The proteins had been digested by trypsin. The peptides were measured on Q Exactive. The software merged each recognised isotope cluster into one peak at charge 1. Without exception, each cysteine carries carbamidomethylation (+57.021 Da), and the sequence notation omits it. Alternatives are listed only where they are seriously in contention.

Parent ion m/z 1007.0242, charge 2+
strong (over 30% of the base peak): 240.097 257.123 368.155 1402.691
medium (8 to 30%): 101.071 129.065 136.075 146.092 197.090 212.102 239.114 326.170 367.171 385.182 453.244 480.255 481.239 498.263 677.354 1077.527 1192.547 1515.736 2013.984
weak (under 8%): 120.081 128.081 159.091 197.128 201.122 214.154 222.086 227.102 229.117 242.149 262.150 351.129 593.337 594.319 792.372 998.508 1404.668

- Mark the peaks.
  y2 262.150; y6 677.354; y7 792.372; y9 1077.527; y10 1192.547; y12 1402.691; b2 257.123; b3 385.182; b4 498.263; b2-H2O 239.114; b2-NH3 240.097; b3-H2O 367.171; b3-NH3 368.155; b4-H2O 480.255; b4-NH3 481.239; b5-H2O 593.337; b5-NH3 594.319; a1 101.071; precursor-NH3²⁺ 998.508; IS internal 201.122; QI-CO internal 214.154; ID internal 229.117; QI internal 242.149; PID internal 326.170; immonium W 159.091

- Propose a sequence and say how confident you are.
  QQQILPIDWVDNSTISR (prob. 99%)

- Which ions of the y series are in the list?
  y2, y6, y7, y9, y10 and y12.

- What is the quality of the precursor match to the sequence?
  The expected m/z is 1007.0236, making the error +0.6 ppm.

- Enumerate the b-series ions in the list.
  b2, b3 and b4.

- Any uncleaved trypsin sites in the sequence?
  No, none.